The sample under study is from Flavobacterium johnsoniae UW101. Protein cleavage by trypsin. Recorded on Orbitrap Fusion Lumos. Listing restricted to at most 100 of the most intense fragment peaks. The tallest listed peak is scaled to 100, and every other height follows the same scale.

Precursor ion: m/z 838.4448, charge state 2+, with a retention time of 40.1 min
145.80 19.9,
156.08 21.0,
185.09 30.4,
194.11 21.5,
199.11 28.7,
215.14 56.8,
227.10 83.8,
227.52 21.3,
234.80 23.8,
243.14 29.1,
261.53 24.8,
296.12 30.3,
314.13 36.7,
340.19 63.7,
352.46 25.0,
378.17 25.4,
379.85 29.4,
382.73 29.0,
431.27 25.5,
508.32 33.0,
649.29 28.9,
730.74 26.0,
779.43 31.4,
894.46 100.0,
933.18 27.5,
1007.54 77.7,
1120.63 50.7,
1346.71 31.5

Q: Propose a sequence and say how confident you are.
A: EISPEIIN[Deamidated]GVDYVVK
Conf.: 0.99
Not ruled out: n/a

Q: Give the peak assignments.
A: 508.32 (y4), 779.43 (y7 +GVD), 894.46 (y8 +N[Deamidated]), 1007.54 (y9 +I), 1120.63 (y10 +I), 1346.71 (y12 +PE), 243.14 (b2 +EI), 215.14 (a2), 296.12 (int SPE-H2O), 314.13 (int SPE), 340.19 (int PEI), 378.17 (int VDY)

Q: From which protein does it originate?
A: L-threonylcarbamoyladenylate synthase (Fjoh_2512, A5FGX4), residues 148 to 162.

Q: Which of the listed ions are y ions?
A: y4, y7, y8, y9, y10 and y12.

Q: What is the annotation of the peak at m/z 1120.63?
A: You are looking at y10 at m/z 1120.63, which corresponds to the last 10 residues (IINGVDYVVK), charge 1+.

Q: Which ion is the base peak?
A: Identity of m/z 894.46: y8 - the last 8 residues (NGVDYVVK), charge 1+.